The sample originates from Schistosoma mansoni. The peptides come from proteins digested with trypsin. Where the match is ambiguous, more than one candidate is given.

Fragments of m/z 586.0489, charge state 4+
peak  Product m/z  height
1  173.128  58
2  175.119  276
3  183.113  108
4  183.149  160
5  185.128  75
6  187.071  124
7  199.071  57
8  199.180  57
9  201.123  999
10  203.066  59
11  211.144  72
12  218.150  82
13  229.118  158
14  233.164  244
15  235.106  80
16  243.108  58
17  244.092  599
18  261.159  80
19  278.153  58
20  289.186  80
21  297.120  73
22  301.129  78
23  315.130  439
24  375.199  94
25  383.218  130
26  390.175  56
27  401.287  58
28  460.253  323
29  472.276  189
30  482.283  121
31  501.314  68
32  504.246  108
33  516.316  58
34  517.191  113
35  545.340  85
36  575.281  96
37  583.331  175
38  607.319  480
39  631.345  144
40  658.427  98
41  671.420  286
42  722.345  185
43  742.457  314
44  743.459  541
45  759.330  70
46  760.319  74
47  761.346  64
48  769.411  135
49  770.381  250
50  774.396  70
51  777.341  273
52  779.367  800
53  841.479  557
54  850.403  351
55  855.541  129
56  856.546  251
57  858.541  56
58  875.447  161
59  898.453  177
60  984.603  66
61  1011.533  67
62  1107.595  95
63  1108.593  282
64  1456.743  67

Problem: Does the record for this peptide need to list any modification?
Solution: No, none to report.

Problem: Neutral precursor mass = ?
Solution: 2340.166 Da, calculated as (m/z − 1.00728) × 4.

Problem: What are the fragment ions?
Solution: 175.119 -> y1 +R; 383.218 -> y3 +AH; 482.283 -> y4 +V; 583.331 -> y5 +T; 769.411 -> y6 +W; 898.453 -> y7 +E; 1011.533 -> y8 +L; 1108.593 -> y9 +P; 229.118 -> b2 +DI; 201.123 -> a2

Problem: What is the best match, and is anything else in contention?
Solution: DIEVYHSNFKPLEWTVAHR - 99%